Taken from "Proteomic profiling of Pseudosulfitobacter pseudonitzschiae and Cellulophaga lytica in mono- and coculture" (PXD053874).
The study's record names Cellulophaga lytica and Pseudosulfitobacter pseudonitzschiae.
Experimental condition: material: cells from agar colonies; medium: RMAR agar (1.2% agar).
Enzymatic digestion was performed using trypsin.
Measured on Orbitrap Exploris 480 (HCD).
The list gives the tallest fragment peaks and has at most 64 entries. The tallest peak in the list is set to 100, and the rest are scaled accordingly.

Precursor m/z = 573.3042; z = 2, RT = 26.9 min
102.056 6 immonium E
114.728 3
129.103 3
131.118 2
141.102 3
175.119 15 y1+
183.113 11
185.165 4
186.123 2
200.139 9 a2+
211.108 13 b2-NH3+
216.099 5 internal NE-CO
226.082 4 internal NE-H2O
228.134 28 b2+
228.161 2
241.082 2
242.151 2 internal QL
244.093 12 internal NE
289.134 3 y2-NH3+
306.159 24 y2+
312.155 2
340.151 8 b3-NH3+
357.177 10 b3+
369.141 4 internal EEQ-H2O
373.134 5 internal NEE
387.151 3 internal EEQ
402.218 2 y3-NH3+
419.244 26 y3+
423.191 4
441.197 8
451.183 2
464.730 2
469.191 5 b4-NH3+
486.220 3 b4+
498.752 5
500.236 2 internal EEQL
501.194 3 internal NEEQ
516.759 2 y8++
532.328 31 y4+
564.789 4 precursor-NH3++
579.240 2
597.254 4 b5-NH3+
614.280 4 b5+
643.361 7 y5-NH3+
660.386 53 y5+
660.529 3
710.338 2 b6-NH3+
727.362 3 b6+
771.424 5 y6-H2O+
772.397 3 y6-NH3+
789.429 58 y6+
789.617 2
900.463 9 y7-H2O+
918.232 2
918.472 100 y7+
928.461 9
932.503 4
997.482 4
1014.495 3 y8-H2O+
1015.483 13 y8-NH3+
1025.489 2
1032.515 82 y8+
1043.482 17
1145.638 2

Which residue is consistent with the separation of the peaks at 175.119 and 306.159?
The spacing comes out at 131.040. That corresponds to methionine (M), residue mass 131.040.

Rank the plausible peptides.
INEEQLIMR
ID confidence: almost certain
Other candidates: none

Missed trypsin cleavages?
Missed sites: 0.

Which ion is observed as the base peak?
m/z 918.472 = y7+; the last 7 residues (EEQLIMR), charge 1+.

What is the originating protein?
ATPase associated with various cellular activities AAA_3 (Celly_1139, F0RFL9, Cellulophaga lytica), residues 192 to 200.